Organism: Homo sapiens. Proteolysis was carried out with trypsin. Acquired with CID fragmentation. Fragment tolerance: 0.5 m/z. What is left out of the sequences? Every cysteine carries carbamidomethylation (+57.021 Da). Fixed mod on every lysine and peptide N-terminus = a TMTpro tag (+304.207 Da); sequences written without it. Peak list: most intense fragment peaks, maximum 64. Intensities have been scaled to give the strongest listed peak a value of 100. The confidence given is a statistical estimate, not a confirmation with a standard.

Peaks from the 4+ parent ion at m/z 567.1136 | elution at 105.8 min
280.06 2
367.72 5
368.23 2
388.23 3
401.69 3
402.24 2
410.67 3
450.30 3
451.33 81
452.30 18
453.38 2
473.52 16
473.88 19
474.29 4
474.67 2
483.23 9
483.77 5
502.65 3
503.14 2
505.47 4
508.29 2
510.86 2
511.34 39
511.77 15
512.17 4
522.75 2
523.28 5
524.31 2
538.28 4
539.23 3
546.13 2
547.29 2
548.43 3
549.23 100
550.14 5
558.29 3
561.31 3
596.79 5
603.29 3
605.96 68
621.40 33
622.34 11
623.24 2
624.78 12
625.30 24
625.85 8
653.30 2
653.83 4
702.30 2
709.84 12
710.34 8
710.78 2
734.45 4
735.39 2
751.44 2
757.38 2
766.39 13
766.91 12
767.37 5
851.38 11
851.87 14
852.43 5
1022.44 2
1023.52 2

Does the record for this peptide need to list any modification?
The answer is no.

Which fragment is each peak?
mz,ion
451.33,y1
621.40,y3
734.45,y4
483.23,b3²⁺
709.84,b7²⁺
766.39,b8²⁺
851.87,b10²⁺
452.30,y1+i
622.34,y3+i
735.39,y4+i

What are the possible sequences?
DIKPENLLLGLK [very strong, 99%]

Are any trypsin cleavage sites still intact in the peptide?
No site was missed.

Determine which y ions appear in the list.
y1, y3 and y4.

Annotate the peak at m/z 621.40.
m/z 621.40 is identified as y3, representing the last 3 residues (GLK), charge 1+.